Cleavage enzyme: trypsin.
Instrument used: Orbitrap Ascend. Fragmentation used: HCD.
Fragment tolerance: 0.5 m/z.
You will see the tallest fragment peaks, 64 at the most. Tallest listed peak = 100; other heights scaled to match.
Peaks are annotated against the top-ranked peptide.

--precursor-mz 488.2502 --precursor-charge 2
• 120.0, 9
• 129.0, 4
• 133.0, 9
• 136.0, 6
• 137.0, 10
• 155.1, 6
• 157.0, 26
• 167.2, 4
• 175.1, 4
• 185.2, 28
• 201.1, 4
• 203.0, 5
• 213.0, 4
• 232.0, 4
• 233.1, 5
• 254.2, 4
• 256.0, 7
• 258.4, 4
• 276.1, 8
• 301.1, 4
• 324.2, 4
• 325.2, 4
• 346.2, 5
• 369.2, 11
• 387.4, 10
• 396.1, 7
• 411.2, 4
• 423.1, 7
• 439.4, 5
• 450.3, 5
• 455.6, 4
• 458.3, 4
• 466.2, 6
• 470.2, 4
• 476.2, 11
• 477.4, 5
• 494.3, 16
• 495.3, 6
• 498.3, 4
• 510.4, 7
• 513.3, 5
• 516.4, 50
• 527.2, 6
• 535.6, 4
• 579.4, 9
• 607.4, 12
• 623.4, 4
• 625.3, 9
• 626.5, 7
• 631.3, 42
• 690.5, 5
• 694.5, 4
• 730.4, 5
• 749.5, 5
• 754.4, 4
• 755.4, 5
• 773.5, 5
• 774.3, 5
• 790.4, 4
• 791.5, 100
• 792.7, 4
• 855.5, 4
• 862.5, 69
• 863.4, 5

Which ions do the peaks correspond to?
369.2 (y3 +LAR(+10)), 516.4 (y4 +F), 631.3 (y5 +D), 791.5 (y6 +C(cam)), 862.5 (y7 +A), 607.4 (b5), 498.3 (y4-H2O), 387.4 (y6-H2O^2+), 157.0 (a2), 579.4 (a5), 185.2 (y1 or b2), 120.0 (immonium F), 863.4 (y7 isotope)

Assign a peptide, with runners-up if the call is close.
LAC(cam)DFLAR(+10) - confident